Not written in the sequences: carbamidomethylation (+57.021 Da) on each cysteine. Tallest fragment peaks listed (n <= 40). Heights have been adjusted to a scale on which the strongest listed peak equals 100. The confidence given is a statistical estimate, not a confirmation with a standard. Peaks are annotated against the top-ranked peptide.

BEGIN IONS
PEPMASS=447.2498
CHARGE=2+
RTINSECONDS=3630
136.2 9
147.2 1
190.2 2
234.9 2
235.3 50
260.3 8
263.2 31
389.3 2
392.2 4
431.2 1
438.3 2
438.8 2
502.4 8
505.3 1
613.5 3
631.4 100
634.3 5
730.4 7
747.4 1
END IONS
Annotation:
147.2,y1
260.3,y2
389.3,y3
502.4,y4
631.4,y5
730.4,y6
263.2,b2
392.2,b3
505.3,b4
634.3,b5
747.4,b6
613.5,y5-H2O
235.3,a2
Suggested sequence: YVELEIK
Certainty: 99%
Chemical formula: C42H68N8O13; Calculated monoisotopic mass: 892.4906 Da; Error: -6.2 ppm; Matched intensity: 93%; Bond coverage: 6 of 6; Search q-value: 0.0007; Protein match: Uncharacterized protein (AB1Y20_023636, A0AB34JEX7); Location: 62-68; Order not fixed by the main ion series: none

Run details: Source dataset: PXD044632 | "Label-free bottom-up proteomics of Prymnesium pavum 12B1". The sample comes from Prymnesium parvum. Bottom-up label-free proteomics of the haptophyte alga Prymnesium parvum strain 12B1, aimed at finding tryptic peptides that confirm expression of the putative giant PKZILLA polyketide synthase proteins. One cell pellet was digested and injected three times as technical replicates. Experimental condition: strain: 12B1; material: lyophilized cell pellet; extract: tryptic peptides (urea/SDS lysate). Digestion was done with trypsin. MS/MS on Orbitrap Fusion, fragmentation by CID. Fragment tolerance: 0.5 m/z.